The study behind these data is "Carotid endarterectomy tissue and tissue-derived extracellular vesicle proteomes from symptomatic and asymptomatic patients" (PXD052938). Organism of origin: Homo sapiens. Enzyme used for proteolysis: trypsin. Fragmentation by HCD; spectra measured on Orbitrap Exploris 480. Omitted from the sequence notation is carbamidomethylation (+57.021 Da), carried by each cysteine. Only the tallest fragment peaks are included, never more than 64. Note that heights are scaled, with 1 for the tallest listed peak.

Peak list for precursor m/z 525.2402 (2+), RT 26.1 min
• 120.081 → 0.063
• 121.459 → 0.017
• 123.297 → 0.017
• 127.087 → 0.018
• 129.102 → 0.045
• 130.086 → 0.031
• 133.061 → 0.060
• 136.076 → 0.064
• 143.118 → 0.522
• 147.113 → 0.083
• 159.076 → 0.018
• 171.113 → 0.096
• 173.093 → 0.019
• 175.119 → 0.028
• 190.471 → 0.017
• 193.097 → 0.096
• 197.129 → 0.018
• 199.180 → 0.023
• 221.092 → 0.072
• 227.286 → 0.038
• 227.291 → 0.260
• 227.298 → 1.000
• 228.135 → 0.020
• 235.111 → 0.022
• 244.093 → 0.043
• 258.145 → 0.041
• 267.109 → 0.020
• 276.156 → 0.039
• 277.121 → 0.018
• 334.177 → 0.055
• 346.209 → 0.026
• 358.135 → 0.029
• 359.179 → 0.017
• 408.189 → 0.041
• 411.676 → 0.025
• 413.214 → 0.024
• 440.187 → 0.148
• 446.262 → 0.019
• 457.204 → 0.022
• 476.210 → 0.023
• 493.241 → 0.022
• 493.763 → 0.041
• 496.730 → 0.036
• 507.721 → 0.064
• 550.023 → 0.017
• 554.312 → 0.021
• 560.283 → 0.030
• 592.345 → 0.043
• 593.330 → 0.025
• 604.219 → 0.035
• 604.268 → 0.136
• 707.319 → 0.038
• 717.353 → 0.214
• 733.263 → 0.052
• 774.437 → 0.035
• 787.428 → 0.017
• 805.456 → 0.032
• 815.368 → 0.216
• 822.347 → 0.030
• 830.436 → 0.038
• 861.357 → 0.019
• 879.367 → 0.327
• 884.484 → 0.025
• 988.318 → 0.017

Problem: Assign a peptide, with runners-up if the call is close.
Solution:
1. GIGDM[Oxidation]FHEK (confident)

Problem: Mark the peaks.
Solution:
y1 +K: 147.113
y2 +E: 276.156
y3 +H: 413.214
y4 +F: 560.283
y5 +M[Oxidation]: 707.319
y6 +D: 822.347
y6(2+): 411.676
y7 +G: 879.367
y7(2+): 440.187
y8(2+) +I: 496.730
b2 +GI: 171.113
b3 +G: 228.135
y1-18: 129.102
y1-17: 130.086
y2-18: 258.145
y7-64: 815.368
y7-18: 861.357
y7-64(2+): 408.189
a2: 143.118
precursor-64(2+): 493.241
immonium F: 120.081

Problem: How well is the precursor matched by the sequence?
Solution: The calculated m/z is 525.2397, so the error is +1.0 ppm.